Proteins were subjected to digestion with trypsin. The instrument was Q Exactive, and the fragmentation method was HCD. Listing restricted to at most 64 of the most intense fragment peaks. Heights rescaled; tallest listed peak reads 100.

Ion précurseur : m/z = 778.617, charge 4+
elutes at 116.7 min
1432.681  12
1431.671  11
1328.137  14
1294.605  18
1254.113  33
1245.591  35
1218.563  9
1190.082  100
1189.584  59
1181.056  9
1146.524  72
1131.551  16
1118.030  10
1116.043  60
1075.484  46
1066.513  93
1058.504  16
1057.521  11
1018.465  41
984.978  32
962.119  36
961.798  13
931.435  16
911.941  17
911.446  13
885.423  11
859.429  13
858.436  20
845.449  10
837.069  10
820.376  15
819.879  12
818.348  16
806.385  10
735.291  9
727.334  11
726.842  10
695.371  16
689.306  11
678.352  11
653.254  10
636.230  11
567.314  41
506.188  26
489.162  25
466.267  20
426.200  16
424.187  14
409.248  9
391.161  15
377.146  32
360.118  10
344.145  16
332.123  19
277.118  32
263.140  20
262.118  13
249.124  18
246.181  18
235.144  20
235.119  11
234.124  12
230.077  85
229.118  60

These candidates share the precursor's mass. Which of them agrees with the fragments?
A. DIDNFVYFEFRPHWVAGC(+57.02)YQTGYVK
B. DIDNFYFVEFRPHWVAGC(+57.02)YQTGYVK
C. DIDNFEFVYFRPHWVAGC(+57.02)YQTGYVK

C.

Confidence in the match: 0.99
What each peak is:
229.118	b2
230.077	int DN
234.124	int NF-CO
235.119	int PH
235.144	int VY-CO
246.181	y2
249.124	int FE-CO
262.118	int NF
263.140	int VY
277.118	int FE
344.145	b3
377.146	int DNF
391.161	int NFE
409.248	y3
424.187	int FEF
466.267	y4
506.188	int DNFE
567.314	y5
678.352	y6-NH3
695.371	y6
858.436	y7
885.423	y21(3+)
911.446	y15(2+)
911.941	y15(2+) 13C
984.978	y16(2+)
1018.465	y8
1066.513	y17(2+)
1075.484	y9
1116.043	y18(2+)
1146.524	y10
1189.584	y19(2+)
1190.082	y19(2+) 13C
1245.591	y11
1254.113	y20(2+)
1431.671	y12
1432.681	y12 13C